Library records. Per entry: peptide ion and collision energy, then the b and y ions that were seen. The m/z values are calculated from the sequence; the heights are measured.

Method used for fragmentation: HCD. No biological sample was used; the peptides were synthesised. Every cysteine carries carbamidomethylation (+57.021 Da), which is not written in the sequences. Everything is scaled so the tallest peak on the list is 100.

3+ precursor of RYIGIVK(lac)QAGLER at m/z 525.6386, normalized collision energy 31
545.304  100 <y5>,
673.363  98 <y6>,
474.267  89 <y4>,
702.430  84 <b6>,
603.361  72 <b5>,
873.479  46 <y7>,
175.119  46 <y1>,
490.277  39 <b4>,
579.835  27 <b10^2>,
437.243  19 <y7^2>,
902.546  17 <b7>,
217.132  17 <b3^2>,
304.162  16 <y2>,
417.246  9 <y3>,
972.547  8 <y8>,
451.777  7 <b7^2>,
551.324  6 <b9^2>,
209.126  5 <y3^2>,
433.256  4 <b3>,
1030.604  3 <b8>,
486.777  3 <y8^2>,
337.185  3 <y6^2>,
543.319  2 <y9^2>,
245.642  1 <b4^2>,
1101.641  1 <b9>,
1158.663  1 <b10>,
1085.631  1 <y9>,
515.806  1 <b8^2>,
237.637  1 <y4^2>,
636.377  1 <b11^2>,
1142.653  1 <y10>

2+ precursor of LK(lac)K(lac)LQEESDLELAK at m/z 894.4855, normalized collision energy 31
314.207  100 <b2>,
514.324  68 <b3>,
331.234  46 <y3>,
1274.647  32 <y11>,
1161.563  31 <y10>,
218.150  29 <y2>,
904.462  28 <y8>,
1474.764  27 <y12>,
1033.505  24 <y9>,
147.113  20 <y1>,
460.277  18 <y4>,
573.361  17 <y5>,
775.420  16 <y7>,
388.213  6 <y7^2>,
1215.610  5 <b9>,
608.309  4 <b9^2>,
1457.737  3 <b11>,
517.256  2 <y9^2>,
1100.583  1 <b8>,
627.408  1 <b4>,
755.466  1 <b5>,
1328.694  1 <b10>

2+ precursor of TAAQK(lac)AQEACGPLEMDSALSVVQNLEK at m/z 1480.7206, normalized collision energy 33
730.409  100 <y6>,
916.510  93 <y8>,
631.341  72 <y5>,
572.304  68 <b5>,
829.478  42 <y7>,
1829.931  42 <y17>,
372.188  41 <b4>,
503.282  41 <y4>,
1187.663  39 <y11>,
643.341  35 <b6>,
1029.594  35 <y9>,
900.442  33 <b8>,
1302.690  33 <y12>,
971.479  30 <b9>,
1433.730  29 <y13>,
173.092  26 <b2>,
771.400  25 <b7>,
244.129  20 <b3>,
147.113  18 <y1>,
389.239  18 <y3>,
1562.773  16 <y14>,
276.155  15 <y2>,
1100.631  13 <y10>,
1772.910  11 <y16>